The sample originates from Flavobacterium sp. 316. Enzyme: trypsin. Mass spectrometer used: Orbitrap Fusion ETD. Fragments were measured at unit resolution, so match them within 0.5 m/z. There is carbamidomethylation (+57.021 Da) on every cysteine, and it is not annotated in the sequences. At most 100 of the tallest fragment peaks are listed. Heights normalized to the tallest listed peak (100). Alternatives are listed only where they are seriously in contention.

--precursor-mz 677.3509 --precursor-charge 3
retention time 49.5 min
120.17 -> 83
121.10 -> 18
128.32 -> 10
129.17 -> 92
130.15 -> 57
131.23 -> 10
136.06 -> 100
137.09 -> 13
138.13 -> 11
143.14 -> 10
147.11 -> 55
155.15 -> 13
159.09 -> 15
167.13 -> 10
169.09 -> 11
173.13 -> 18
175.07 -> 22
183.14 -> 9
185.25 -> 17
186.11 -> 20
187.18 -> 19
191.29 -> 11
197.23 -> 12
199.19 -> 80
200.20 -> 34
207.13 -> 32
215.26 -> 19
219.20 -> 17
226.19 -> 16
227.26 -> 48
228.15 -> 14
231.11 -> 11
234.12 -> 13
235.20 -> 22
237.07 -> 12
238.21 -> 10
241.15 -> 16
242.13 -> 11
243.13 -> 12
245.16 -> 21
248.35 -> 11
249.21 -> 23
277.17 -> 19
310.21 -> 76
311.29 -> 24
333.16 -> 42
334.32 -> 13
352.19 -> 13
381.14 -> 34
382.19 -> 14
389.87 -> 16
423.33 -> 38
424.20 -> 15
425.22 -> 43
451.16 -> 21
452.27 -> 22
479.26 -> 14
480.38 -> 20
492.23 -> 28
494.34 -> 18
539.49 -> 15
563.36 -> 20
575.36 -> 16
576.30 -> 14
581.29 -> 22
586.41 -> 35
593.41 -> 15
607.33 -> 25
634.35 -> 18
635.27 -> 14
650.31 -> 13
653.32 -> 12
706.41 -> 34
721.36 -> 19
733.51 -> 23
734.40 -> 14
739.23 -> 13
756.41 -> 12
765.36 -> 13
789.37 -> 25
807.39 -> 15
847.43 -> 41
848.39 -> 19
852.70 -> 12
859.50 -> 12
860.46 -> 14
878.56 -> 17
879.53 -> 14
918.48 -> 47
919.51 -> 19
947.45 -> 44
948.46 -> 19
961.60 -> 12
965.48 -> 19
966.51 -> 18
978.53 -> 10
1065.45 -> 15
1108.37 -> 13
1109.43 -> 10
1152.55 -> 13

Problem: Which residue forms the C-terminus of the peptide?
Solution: K, that is, lysine.

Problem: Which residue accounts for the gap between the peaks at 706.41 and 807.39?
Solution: Delta = 100.98; match: threonine (T) (residue mass 101.05).

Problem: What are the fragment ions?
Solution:
- imm. F, 120.17
- y1-18, 129.17
- imm. Y, 136.06
- y1, 147.11
- a2, 199.19
- b2, 227.26
- y2, 310.21
- y3, 423.33
- y3 isotope, 424.20
- b5, 492.23
- y4, 586.41
- b6, 607.33
- b7, 706.41
- y5, 733.51
- y5 isotope, 734.40
- b8, 807.39
- y6, 847.43
- y6 isotope, 848.39
- b9, 878.56
- y7, 918.48
- y7 isotope, 919.51
- b10, 965.48
- y8, 1065.45
- y9, 1152.55

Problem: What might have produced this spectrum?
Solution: LIAGHDVTASFANFYLYK, 99%

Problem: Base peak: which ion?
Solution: m/z 136.06 represents imm. Y, namely the immonium ion of tyrosine.